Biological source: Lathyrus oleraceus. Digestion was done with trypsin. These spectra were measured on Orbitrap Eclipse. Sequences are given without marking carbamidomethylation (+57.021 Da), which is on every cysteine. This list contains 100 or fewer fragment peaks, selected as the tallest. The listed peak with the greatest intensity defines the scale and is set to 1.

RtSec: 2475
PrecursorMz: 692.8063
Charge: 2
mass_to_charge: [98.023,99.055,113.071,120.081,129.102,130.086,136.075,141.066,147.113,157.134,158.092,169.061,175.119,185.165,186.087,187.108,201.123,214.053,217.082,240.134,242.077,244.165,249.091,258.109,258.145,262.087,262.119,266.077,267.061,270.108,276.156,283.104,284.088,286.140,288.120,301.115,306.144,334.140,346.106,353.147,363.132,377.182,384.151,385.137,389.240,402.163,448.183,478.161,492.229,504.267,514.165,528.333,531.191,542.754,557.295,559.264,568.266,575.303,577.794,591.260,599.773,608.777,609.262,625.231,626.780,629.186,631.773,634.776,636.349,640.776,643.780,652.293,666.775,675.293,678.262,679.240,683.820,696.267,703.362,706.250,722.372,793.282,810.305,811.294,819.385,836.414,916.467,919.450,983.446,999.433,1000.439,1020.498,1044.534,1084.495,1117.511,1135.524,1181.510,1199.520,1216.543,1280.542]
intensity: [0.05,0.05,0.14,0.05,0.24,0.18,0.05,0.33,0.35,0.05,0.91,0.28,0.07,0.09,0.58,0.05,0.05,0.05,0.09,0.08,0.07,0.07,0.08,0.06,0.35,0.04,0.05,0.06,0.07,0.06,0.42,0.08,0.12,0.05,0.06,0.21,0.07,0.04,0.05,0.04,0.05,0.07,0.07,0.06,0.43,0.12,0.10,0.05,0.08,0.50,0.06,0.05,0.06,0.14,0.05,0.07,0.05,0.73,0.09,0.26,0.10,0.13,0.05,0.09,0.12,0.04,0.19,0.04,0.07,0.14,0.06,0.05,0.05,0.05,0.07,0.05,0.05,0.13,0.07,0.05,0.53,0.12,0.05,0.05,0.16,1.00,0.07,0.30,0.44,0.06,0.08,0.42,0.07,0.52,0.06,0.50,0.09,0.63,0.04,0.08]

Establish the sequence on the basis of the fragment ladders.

Converting the precursor at m/z 692.8063 (2+) to neutral mass gives 1383.598 Da.

y series read C-terminus first; origin at water plus a proton (19.018):
y1 147.113: +128.095 = K
y2 276.156: +129.043 = E
y3 389.240: +113.084 = L/I
y4 504.267: +115.027 = D
y5 575.303: +71.036 = A
y6 722.372: +147.069 = F
y7 836.414: +114.042 = N
y8 983.446: +147.032 = M(+15.99)
y9 1084.495: +101.049 = T
y10 1199.520: +115.025 = D
What is left from the last y ion to MH+: 185.09 = perhaps A + N, or G + Q (order unknown)

b ions: N-terminus first, starting mass one proton (1.007):
b2 186.087: +185.080 = perhaps A + N, or G + Q (order unknown)
b3 301.115: +115.028 = D
b4 402.163: +101.048 = T
b? 810.305: +408.142 = unidentified residues

Together the steps give <185.080>DTM(+15.99)NFADLEK, with each open stretch written as its mass. L = Leu or Ile.

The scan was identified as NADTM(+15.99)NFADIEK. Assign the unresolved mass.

- NA: calculated 185.080, observed 185.080
The whole peptide comes to 1383.598 Da, against 1383.598 measured.

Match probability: 99%
Peak annotations: 120.08 (imm. F), 129.10 (y1-H2O), 130.09 (y1-NH3), 147.11 (y1), 158.09 (a2), 169.06 (b2-NH3), 186.09 (b2), 217.08 (internal DT), 249.09 (internal TM(+15.99)), 258.15 (y2-H2O), 262.09 (internal M(+15.99)N), 262.12 (internal NF), 270.11 (internal ADT-H2O), 276.16 (y2), 283.10 (b3-H2O), 284.09 (b3-NH3), 288.12 (internal ADT), 301.12 (b3), 334.14 (internal FAD), 363.13 (internal TM(+15.99)N), 384.15 (b4-H2O), 385.14 (b4-NH3), 389.24 (y3), 402.16 (b4), 448.18 (internal NFAD), 478.16 (internal DTM(+15.99)N), 492.23 (y8 2+), 504.27 (y4), 531.19 (b5-H2O), 542.75 (y9 2+), 557.30 (y5-H2O), 575.30 (y5), 591.26 (y10-H2O 2+), 626.78 (y11-H2O 2+), 722.37 (y6), 793.28 (b7-NH3), 810.31 (b7), 819.39 (y7-NH3), 836.41 (y7), 919.45 (y8-CH4SO), 983.45 (y8), 1020.50 (y9-CH4SO), 1084.50 (y9), 1135.52 (y10-CH4SO), 1181.51 (y10-H2O), 1199.52 (y10)